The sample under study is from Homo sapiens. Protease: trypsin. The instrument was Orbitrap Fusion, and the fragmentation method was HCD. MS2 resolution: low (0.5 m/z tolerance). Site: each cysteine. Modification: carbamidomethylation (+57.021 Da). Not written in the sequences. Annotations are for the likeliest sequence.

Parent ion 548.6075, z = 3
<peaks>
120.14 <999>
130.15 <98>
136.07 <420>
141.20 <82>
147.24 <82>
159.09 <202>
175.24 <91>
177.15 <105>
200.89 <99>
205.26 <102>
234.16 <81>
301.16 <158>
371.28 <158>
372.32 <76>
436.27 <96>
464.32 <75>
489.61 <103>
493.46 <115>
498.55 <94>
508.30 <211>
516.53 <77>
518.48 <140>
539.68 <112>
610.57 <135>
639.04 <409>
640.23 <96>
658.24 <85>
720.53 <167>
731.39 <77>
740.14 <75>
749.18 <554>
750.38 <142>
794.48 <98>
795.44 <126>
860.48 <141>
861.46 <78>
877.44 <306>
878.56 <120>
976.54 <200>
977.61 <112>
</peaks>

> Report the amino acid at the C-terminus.
Lysine, written K.

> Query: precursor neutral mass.
First m/z − 1.00728, then × 3: 1642.801 Da.

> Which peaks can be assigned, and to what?
* 120.14 = imm F
* 136.07 = imm Y
* 639.04 = y(11)++
* 877.44 = y(7)
* 508.30 = y(4)
* 159.09 = imm W
* 976.54 = y(8)
* 720.53 = y(12)++
* 371.28 = y(3)
* 860.48 = y(7)-NH3
* 610.57 = y(10)++
* 878.56 = y(7) isotope
* 977.61 = y(8) isotope
* 177.15 = a(2)
* 205.26 = b(2)
* 130.15 = y(1)-NH3
* 147.24 = y(1)
* 234.16 = y(2)
* 861.46 = y(7)-NH3 isotope
* 731.39 = y(6)-H2O
* 464.32 = b(5)-H2O

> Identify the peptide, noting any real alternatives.
FGYGGWVQLQHHSK (99%)

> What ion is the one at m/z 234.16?
At m/z 234.16: y(2), corresponding to the last 2 residues (SK), charge 1+.

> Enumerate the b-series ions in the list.
b2.

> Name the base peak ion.
m/z: 120.14 | Ion: imm F | Description: the immonium ion of phenylalanine

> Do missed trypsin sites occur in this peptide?
No.